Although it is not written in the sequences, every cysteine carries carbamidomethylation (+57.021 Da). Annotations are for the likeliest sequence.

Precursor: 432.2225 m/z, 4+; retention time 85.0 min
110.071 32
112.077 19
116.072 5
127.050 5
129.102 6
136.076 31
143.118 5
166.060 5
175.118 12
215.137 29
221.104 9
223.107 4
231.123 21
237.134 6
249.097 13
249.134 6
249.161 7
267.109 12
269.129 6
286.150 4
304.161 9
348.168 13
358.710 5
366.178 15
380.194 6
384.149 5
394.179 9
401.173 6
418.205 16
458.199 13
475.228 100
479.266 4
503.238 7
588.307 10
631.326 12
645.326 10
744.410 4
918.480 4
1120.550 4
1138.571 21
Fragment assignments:
- y(1) +R, 175.118
- y(2) +E, 304.161
- y(3) +N, 418.205
- y(4) +G, 475.228
- y(5) +L, 588.307
- y(6) +G, 645.326
- b(5), 631.326
- b(6) +I, 744.410
- b(8) +SS, 918.480
- b(10) +YG, 1138.571
- b(10) 3+, 380.194
- y(2)-H2O, 286.150
- y(3)-NH3, 401.173
- y(4)-NH3, 458.199
- b(2)-NH3, 249.134
- b(10)-H2O, 1120.550
- int. HV, 237.134
- int. EH-H2O, 249.097
- int. EH, 267.109
- int. HVE-H2O, 348.168
- int. HVE, 366.178
- int. HVEH, 503.238
- imm H, 110.071
- imm Y, 136.076
Proposed sequence: KHVEHISSYGLGNER (prob. 99%)
Theoretical neutral mass: 1724.8594 Da
Error: +0.8 ppm
Share of listed intensity explained: 72%
Backbone bonds with an ion: 9 of 14
Residues whose order the peaks leave open: K1-H5

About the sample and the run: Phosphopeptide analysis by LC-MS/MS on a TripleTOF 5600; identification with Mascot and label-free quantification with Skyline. Conditions of this sample: organism: Physcomitrella patens. Enzymatic digestion was performed using trypsin. Which instrument? TripleTOF 5600.